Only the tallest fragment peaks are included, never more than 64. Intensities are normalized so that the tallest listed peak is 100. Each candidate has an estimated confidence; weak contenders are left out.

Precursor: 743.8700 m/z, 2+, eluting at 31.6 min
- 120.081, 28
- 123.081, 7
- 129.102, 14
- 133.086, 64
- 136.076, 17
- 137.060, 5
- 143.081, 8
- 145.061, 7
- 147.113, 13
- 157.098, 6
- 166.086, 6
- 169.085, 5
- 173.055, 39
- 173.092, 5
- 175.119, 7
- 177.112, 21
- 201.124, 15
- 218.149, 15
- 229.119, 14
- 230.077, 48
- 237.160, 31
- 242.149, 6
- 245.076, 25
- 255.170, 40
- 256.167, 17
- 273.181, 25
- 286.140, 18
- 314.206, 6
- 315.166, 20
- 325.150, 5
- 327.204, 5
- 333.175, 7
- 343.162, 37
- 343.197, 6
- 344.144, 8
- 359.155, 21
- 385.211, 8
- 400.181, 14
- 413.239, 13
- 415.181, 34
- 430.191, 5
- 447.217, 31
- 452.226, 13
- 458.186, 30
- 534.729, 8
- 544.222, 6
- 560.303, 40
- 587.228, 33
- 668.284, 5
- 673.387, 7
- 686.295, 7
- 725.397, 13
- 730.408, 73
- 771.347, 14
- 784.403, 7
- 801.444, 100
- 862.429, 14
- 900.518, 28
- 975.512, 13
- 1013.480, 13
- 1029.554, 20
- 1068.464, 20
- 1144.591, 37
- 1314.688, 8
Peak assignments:
147.113  y1 +K
218.149  y2 +A
333.175  y3 +D
447.217  y4 +N
560.303  y5 +I
673.387  y6 +I
730.408  y7 +G
801.444  y8 +A
900.518  y9 +V
1029.554  y10 +E
1144.591  y11 +D
1314.688  y13 +GL
173.055  b1 +(+43.01)-E
230.077  b2 +G
343.162  b3 +L
458.186  b4 +D
587.228  b5 +E
686.295  b6 +V
129.102  y1-18
201.124  y2-17
430.191  y4-17
325.150  b3-18
668.284  b6-18
145.061  a1
315.166  a3
229.119  LD internal
242.149  AGI internal
245.076  DE internal
286.140  GLD internal
344.144  DEV internal
415.181  GLDE internal
First choice: (+43.01)-EGLDEVAGIINDAK (99%)
Mods: carbamylation on the N-terminus | Formula: C62H103N17O25 | Precursor mass error: -3.8 ppm | Explained intensity: 61% | From protein: Cytoskeleton-associated protein 5 (CKAP5, Q14008) | Protein positions: 879-892 | Observed mass: 1485.725 Da

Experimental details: Organism(s): Homo sapiens. Experimental condition: run type: fraction series; strain: HEK293; material: cells; fraction: 02. Enzyme: trypsin. These are HCD spectra.